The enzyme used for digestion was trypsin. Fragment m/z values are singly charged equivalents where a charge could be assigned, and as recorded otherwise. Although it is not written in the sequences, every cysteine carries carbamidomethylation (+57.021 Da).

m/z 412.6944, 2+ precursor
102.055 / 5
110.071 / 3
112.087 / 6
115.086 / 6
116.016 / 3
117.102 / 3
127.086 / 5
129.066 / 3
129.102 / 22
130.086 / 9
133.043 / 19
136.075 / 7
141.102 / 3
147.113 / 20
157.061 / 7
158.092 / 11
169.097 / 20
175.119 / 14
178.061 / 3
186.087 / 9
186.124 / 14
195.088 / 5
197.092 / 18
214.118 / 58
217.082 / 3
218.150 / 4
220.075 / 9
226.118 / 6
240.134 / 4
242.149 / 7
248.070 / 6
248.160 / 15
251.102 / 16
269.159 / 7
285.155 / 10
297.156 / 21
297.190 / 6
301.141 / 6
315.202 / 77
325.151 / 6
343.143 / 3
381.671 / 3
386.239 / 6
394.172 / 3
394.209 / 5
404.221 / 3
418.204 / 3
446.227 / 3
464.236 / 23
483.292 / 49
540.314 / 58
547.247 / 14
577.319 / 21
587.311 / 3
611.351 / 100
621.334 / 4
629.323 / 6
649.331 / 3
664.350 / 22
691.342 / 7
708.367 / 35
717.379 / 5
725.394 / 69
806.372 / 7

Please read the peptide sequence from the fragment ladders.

The neutral mass is 823.374 Da for the 2+ precursor at m/z 412.6944.

y series, C-terminal end first, starting from the mass of water plus a proton (19.018):
y1 147.113: +128.095 = K
y2 248.160: +101.047 = T
y4 464.236: +216.076 = a mass that would fit D + T, or E + S
y5 577.319: +113.083 = L/I
y6 664.350: +87.031 = S
Mass difference, last y ion to MH+: 160.03 = C(+57.02)

These singly charged ions give only part of the sequence: CSL{216.076}TK. Read L as L or I.

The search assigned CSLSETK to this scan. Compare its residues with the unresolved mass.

216.076: SE, 216.075 by calculation
Peptide mass: 823.375 Da (calculated).

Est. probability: 95%
Peaks accounted for: 102.06: Imm-E, 129.10: y1-18, 130.09: y1-17, 133.04: a1, 147.11: y1, 220.08: a2, 248.07: b2, 248.16: y2, 343.14: b3-18, 446.23: y4-18, 464.24: y4, 577.32: y5, 664.35: y6